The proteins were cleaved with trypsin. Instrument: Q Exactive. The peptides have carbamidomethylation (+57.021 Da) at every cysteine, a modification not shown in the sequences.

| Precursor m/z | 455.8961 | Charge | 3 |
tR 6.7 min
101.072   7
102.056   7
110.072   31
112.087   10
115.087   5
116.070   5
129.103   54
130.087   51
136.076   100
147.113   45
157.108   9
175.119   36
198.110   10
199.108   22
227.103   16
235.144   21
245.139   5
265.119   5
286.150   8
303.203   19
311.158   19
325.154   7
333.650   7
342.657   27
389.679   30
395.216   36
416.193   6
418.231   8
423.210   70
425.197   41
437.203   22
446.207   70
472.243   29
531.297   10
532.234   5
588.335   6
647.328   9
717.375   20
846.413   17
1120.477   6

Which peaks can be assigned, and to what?
y1 +K at 147.113, y3 +GV at 303.203, y4 +D at 418.231, y6 +AV at 588.335, y7 +E at 717.375, y8 +E at 846.413, y9^2 +P at 472.243, b2 +RE at 286.150, b3 +H at 423.210, b5^2 +PE at 325.154, b6^2 +E at 389.679, b7^2 +A at 425.197, y1-H2O at 129.103, y1-NH3 at 130.087, b7-H2O^2 at 416.193, a3 at 395.216, int. PE-CO at 199.108, int. PE at 227.103, imm. E at 102.056, imm. H at 110.072, imm. R-NH3 at 112.087

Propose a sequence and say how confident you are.
REHPEEAVDGVK
Match confidence: 0.99
Alternatives: none close

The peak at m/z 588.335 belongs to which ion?
The peak at m/z 588.335 comes from y6, that is, the last 6 residues (AVDGVK), charge 1+.

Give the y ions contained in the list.
y1, y3, y4, y6, y7, y8 and y9.

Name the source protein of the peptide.
Proton/peptide symporter family protein (MXAN_2608, Q1D946), residues 242 to 253.